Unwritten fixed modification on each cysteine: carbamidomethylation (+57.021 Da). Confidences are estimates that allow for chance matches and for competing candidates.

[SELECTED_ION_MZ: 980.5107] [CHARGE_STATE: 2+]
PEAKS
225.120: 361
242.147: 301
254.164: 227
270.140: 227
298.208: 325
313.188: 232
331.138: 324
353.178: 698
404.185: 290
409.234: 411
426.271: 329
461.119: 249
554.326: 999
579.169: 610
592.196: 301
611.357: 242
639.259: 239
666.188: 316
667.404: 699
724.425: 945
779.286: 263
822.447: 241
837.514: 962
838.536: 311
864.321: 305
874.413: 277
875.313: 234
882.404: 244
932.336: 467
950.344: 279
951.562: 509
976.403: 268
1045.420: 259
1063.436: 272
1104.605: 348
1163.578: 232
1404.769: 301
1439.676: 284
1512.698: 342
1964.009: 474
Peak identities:
298.21: b3 +AIL
426.27: b4 +Q
554.33: b5 +Q
667.40: b6 +L
724.43: b7 +G
837.51: b8 +L
951.56: b9 +N
409.23: b4-17
1512.70: b14-17
Top hit: AILQQLGLNSTCDDSILV
Reliability: strong, 90%
Alternative assignments: none
PTMs: only the fixed ones | Molecular formula: C83H142N22O30S | Theoretical neutral mass: 1958.9983 Da | Precursor mass error: +4.4 ppm | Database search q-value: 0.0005 | Source protein: Hexokinase-1 (Hk1, P17710) | Location: 858-875 | Neutral mass: 1959.007 Da | Cleavage: one end was not made by the enzyme | Residues whose order the peaks leave open: A1-L3, S10-V18

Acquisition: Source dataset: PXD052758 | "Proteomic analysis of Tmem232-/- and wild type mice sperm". Source species: Mus musculus. Peptides were generated by digestion with trypsin. Instrument of acquisition: timsTOF Pro. Peaks come from MaxQuant's processed lists, in which most multiply charged fragments are given as 1+.